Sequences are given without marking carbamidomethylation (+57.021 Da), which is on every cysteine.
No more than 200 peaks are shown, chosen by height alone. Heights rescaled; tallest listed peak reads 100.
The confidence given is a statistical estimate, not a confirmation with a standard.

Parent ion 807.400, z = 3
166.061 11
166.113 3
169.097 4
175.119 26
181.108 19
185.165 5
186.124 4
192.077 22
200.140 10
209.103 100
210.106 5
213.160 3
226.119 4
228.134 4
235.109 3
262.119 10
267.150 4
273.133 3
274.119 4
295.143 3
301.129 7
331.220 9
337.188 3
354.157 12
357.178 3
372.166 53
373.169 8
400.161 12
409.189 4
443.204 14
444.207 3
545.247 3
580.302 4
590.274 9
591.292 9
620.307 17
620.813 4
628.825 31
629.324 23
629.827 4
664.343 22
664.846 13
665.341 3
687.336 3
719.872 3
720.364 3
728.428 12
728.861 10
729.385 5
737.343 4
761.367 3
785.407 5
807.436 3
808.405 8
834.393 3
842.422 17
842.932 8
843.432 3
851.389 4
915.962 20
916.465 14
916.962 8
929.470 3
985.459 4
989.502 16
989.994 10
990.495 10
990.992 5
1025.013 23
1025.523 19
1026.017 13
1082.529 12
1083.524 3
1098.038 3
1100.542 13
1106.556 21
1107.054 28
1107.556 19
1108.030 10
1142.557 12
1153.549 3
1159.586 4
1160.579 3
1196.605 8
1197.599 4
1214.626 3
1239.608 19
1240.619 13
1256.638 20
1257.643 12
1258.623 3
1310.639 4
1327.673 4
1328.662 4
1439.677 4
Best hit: unidentified
Observed mass: 2419.178 Da

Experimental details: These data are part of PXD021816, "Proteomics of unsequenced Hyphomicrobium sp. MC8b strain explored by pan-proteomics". Derived from Hyphomicrobium sp. MC8b. Recorded for this sample: strain: MC8b; material: cells; medium: mineral minimal medium; time: exponential phase; genome: PRJEB40967. Cleaved with trypsin. Instrument = Q Exactive HF.